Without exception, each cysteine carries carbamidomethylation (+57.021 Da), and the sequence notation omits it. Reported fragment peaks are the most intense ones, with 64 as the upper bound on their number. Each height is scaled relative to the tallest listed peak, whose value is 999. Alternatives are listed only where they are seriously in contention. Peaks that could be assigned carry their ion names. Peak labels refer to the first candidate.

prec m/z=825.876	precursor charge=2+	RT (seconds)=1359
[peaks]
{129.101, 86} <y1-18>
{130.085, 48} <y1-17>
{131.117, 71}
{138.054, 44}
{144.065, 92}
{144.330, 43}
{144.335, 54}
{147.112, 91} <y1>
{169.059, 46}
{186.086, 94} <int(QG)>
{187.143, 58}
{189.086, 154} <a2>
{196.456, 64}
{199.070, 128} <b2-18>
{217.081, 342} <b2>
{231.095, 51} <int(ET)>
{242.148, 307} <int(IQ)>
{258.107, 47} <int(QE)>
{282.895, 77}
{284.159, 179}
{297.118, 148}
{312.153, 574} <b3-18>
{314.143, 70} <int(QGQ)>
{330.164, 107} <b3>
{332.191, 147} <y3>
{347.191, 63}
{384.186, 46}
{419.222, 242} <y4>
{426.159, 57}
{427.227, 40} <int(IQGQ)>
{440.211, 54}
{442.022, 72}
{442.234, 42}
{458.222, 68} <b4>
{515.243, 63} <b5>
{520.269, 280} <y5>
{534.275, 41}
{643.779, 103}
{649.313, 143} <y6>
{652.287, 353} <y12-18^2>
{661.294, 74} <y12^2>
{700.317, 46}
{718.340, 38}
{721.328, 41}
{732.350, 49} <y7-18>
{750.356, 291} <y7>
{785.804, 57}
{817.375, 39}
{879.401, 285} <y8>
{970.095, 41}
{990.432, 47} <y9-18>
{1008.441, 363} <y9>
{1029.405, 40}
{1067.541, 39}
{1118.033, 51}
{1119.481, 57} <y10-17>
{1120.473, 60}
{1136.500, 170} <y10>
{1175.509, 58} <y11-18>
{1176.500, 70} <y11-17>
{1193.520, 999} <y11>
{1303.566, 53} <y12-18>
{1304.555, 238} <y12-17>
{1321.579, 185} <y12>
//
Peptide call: DTIQGQEETETSGQK, probability 99%
Mods: none; Calculated monoisotopic mass: 1649.7380 Da; Intensity explained: 78%; Bond coverage: 12 of 14; Protein match: Zgc:152774 (zgc:152774, A0A671W0X2); Protein positions: 454-468; Taxon: Sparus aurata; Precursor neutral mass: 1649.737 Da; Order not fixed by the main ion series: D1-T2, G13-Q14

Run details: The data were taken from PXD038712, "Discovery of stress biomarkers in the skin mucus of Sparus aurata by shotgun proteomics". The sample originates from Sparus aurata. Conditions of this sample: material: skin mucus; treatment: hypoxia. Enzyme used for proteolysis: trypsin. Acquisition was done on Q Exactive.